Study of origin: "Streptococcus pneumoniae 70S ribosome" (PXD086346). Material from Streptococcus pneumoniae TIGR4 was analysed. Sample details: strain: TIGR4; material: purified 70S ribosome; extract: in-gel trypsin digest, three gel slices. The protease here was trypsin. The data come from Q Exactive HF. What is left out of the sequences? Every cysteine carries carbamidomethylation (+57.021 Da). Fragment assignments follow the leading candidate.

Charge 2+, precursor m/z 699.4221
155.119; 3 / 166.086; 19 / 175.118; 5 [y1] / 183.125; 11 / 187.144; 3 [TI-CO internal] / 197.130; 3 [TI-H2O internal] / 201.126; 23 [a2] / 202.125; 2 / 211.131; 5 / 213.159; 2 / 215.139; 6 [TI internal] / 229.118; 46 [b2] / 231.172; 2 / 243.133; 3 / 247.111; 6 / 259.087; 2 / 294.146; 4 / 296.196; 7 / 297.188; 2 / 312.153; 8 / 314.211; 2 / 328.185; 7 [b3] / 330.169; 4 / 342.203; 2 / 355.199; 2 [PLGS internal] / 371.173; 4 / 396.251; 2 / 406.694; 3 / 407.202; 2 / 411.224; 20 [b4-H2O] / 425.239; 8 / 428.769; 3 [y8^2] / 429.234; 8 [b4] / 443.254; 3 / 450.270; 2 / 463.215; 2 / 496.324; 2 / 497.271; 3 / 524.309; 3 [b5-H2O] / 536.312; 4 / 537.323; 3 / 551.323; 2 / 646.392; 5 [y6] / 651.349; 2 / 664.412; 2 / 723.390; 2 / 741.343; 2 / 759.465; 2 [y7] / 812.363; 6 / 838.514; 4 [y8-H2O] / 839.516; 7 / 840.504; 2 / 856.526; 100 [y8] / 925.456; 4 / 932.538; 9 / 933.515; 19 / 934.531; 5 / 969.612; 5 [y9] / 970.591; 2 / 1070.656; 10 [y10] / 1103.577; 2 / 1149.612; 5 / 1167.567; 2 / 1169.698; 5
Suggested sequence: VEVTIPLGSITLR, 99%
Mods: none | Calculated mass: 1396.8290 Da | Precursor mass error: +0.5 ppm | Intensity explained: 56% | Bond coverage: 7 of 12 | From protein: Ribosome hibernation promoting factor (yfiA, A0A0H2US65) | Organism: Streptococcus pneumoniae | Measured neutral mass: 1396.830 Da